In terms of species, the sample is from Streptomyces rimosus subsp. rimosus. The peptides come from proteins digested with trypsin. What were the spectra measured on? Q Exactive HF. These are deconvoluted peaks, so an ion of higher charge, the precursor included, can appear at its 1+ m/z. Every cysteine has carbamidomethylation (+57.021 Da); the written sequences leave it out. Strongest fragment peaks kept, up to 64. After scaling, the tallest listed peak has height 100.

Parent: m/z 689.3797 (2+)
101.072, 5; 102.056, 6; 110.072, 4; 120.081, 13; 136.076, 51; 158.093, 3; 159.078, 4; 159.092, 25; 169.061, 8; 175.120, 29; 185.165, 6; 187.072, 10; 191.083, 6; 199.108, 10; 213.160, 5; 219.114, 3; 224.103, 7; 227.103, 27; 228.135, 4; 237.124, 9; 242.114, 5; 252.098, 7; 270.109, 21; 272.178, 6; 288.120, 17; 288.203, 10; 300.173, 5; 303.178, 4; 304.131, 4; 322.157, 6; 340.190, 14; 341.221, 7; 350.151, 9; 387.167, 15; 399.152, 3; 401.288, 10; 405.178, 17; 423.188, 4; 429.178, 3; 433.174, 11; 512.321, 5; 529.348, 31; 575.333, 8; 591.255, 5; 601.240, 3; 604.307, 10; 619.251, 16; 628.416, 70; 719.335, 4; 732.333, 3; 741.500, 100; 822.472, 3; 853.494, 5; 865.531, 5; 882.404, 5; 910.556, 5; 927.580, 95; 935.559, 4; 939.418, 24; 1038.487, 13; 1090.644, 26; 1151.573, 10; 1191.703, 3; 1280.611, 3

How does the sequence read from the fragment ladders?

The 2+ precursor ion, m/z 689.3797, has neutral mass 1376.745 Da.

y series, C-terminal end first, starting from the mass of water plus a proton (19.018):
y1 175.120: +156.102 = R
y2 288.203: +113.083 = L/I
y3 401.288: +113.085 = L/I
y4 529.348: +128.060 = Q
y5 628.416: +99.068 = V
y6 741.500: +113.084 = L/I
y7 927.580: +186.080 = W
y8 1090.644: +163.064 = Y
y9 1191.703: +101.059 = T
From the final y ion to the whole peptide (MH+): 186.05 = tentatively A + D, or E + G, order unknown

b ions, from the N-terminus, starting at a proton (1.007):
b? 187.072: +186.065 = tentatively W, or A + D, or E + G, order unknown
b? 288.120: +101.048 = T

Putting the steps together: {186.065}TYWLVQLLR. This is not a full sequence. Read L as L or I.

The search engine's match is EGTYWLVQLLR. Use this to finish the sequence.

186.065: EG, 186.064 by calculation
Peptide mass: 1376.745 Da (calculated).

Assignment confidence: almost certain, 99%
Interpreted peaks: 175.120 (y1) | 288.203 (y2) | 401.288 (y3) | 529.348 (y4) | 628.416 (y5) | 741.500 (y6) | 927.580 (y7) | 1090.644 (y8) | 1191.703 (y9) | 187.072 (b2) | 288.120 (b3) | 158.093 (y1-NH3) | 512.321 (y4-NH3) | 910.556 (y7-NH3) | 169.061 (b2-H2O) | 270.109 (b3-H2O) | 433.174 (b4-H2O) | 619.251 (b5-H2O) | 732.333 (b6-H2O) | 102.056 (a1) | 159.078 (a2) | 185.165 (internal LV-CO) | 213.160 (internal LV) | 228.135 (internal VQ) | 272.178 (internal WL-CO) | 300.173 (internal WL) | 322.157 (internal YW-CO) | 341.221 (internal LVQ) | 350.151 (internal YW) | 101.072 (imm(Q)) | 136.076 (imm(Y)) | 159.092 (imm(W))